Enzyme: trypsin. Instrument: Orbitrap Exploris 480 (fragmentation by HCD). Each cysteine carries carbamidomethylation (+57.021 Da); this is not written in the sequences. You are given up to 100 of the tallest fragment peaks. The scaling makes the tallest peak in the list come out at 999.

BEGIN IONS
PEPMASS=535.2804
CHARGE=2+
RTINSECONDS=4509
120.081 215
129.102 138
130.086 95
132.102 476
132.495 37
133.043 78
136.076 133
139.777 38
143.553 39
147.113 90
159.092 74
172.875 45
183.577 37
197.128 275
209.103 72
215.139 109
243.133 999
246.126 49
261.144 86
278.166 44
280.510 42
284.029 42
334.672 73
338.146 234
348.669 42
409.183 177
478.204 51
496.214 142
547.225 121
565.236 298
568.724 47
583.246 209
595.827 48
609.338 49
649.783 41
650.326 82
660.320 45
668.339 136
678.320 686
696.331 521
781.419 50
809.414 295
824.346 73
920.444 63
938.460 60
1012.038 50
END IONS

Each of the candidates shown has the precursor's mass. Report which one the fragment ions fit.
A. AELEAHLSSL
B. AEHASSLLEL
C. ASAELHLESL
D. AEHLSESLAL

B (AEHASSLLEL).

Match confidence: high, 99%
Matched peaks: y(1) 132.102 | int(HA) 209.103 | y(2)-H2O 243.133 | y(2) 261.144 | b(3) 338.146 | b(7)++ 348.669 | b(4) 409.183 | b(5)-H2O 478.204 | b(5) 496.214 | b(6)-H2O 565.236 | b(6) 583.246 | a(7) 668.339 | b(7)-H2O 678.320 | b(7) 696.331 | a(8) 781.419 | b(8) 809.414 | b(9)-H2O 920.444 | b(9) 938.460